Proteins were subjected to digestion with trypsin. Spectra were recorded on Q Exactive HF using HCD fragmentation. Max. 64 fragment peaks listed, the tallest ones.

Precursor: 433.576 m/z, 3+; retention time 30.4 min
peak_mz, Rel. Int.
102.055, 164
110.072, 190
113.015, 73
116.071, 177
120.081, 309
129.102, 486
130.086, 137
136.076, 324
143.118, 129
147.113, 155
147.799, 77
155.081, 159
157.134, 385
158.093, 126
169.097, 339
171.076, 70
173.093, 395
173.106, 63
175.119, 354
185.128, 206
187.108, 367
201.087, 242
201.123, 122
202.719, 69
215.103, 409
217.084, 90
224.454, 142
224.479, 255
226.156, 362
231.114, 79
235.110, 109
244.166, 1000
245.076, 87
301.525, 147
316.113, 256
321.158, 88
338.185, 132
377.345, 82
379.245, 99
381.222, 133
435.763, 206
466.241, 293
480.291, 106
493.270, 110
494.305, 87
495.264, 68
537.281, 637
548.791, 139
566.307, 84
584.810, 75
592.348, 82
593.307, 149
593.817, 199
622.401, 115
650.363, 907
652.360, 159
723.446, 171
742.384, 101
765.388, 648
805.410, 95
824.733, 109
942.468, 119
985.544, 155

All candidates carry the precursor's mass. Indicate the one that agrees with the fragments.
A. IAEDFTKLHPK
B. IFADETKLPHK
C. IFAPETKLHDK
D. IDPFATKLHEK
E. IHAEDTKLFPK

Option A. b and y ions matched to peaks: 12 for A, 7 for B, 2 for C, 2 for D and 3 for E.

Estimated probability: 99%
Fragment annotation: 244.166 is y2; 129.102 is y1-H2O; 157.134 is a2; 226.156 is y2-H2O; 120.081 is F immonium; 316.113 is internal-AED; 435.763 is y7++; 185.128 is b2; 110.072 is H immonium; 723.446 is y6; 102.055 is E immonium; 147.113 is y1; 985.544 is y8; 593.307 is y10++; 548.791 is y9-H2O++; 130.086 is y1-NH3; 381.222 is y3; 622.401 is y5; 493.270 is y8++; 480.291 is internal-TKLH; 379.245 is internal-KLH; 805.410 is b7; 494.305 is y4; 584.810 is y10-NH3++